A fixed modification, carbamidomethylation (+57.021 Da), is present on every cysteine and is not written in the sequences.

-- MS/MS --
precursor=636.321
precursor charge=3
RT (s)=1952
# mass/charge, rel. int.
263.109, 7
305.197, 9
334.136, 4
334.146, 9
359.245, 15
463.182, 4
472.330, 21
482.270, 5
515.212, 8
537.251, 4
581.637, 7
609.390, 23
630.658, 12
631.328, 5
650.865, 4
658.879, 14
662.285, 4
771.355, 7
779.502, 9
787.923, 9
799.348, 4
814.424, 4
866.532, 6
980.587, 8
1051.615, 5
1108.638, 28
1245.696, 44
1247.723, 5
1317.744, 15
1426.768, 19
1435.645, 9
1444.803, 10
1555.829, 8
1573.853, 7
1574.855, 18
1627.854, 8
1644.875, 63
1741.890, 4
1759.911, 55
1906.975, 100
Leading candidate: FDAEQAHGANSGIHIALR 99%
Chemical formula: C82H127N27O26; Calculated mass: 1905.9446 Da; Matched intensity: 82%; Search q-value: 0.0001; Precursor neutral mass: 1905.941 Da; Order taken from the database: G12-I13, A16-R18
Explained peaks: 359.245: y3 | 472.330: y4 | 609.390: y5 | 305.197: y5(2+) | 779.502: y7 | 866.532: y8 | 980.587: y9 | 1051.615: y10 | 1108.638: y11 | 1245.696: y12 | 658.879: y13(2+) | 1444.803: y14 | 1573.853: y15 | 1644.875: y16 | 1759.911: y17 | 263.109: b2 | 334.146: b3 | 662.285: b6 | 799.348: b7 | 1435.645: b14 | 1555.829: y15-H2O | 1627.854: y16-NH3 | 814.424: y16-NH3(2+) | 1741.890: y17-H2O | 771.355: a7 | 630.658: parent-NH3(3+) | 1906.975: parent

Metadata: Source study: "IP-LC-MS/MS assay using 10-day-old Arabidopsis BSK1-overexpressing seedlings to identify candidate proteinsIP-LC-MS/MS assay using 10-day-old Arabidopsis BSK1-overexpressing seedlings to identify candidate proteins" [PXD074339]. Derived from Arabidopsis thaliana. Recorded for this sample: material: seedlings; time: 10 days; extract: anti-GFP immunoprecipitation. The peptides result from digestion with trypsin. Mass spectrometer: timsTOF Pro. Fragmentation method: CID.